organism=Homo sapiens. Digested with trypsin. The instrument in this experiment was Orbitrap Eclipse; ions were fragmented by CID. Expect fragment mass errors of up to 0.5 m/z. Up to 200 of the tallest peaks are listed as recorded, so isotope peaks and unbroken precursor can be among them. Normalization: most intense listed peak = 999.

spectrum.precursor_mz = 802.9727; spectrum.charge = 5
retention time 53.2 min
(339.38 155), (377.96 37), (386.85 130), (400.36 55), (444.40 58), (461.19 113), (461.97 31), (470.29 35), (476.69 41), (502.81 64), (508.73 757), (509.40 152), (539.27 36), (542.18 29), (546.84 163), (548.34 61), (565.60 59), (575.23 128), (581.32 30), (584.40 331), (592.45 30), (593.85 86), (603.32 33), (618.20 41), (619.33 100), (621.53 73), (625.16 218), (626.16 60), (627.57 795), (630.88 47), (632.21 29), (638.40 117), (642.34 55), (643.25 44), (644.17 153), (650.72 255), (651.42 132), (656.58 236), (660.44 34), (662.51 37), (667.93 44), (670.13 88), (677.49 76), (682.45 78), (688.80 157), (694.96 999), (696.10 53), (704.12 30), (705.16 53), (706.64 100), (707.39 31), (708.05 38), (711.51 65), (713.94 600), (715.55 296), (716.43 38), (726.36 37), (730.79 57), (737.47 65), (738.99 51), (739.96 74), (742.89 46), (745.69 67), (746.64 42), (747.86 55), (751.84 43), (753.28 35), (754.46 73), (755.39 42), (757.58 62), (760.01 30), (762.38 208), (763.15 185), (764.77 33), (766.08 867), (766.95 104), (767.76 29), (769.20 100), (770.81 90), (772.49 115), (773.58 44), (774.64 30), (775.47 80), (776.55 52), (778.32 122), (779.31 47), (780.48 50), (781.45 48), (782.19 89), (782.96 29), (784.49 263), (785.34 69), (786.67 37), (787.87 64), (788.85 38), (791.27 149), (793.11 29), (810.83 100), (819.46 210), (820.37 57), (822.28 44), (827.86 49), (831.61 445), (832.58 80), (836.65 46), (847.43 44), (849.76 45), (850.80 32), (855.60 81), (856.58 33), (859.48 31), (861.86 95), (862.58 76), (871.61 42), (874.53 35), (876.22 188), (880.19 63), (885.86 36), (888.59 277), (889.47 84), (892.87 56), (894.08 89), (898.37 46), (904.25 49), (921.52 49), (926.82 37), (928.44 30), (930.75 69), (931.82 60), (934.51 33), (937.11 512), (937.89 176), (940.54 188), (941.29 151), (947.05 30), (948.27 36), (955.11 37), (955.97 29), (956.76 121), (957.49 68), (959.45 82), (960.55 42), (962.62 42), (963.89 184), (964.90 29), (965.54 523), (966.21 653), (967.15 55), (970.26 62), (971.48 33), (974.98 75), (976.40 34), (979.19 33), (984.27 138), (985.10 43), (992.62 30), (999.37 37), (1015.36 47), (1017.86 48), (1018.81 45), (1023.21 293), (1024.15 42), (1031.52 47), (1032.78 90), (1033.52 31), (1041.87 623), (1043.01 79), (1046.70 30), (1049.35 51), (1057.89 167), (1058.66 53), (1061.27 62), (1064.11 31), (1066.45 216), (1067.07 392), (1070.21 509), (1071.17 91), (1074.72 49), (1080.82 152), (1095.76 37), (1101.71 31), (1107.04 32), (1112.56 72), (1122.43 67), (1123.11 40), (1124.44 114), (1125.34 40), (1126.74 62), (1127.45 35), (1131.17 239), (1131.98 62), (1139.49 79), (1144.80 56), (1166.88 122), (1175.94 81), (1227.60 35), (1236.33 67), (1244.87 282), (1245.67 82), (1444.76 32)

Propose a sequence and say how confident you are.
1) (tmtpro)-RTDEDRTVMDGGLESDGPNMTENGLEDESRPQR [almost certain, 99%]

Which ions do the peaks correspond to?
b16 3+ (694.96), y13 2+ (766.08), y8 2+ (508.73), b16 2+ (1041.87), b17 3+ (713.94), y17 2+ (965.54), y16 2+ (937.11), b17 2+ (1070.21), y14 2+ (831.61), y12 2+ (715.55), y18 2+ (1023.21), y23 2+ (1244.87), y15 2+ (888.59), y20 2+ (1131.17), y19 2+ (1066.45), b12 2+ (819.46), b10 2+ (762.38), b13 2+ (876.22), b14 2+ (940.54), b3 2+ (339.38), y17 3+ (644.17), b27 3+ (1080.82), b15 2+ (984.27), y6 2+ (386.85), y6 (772.49), b1 or b5 2+ (461.19), y10 2+ (593.85), b19 2+ (1175.94), b5 (921.52), y6 iso1 (773.58)

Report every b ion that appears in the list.
b3, b5, b10, b12, b13, b14, b15, b16, b17, b19 and b27.

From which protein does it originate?
RNA-binding protein FXR2 (FXR2, P51116), residues 552 to 584.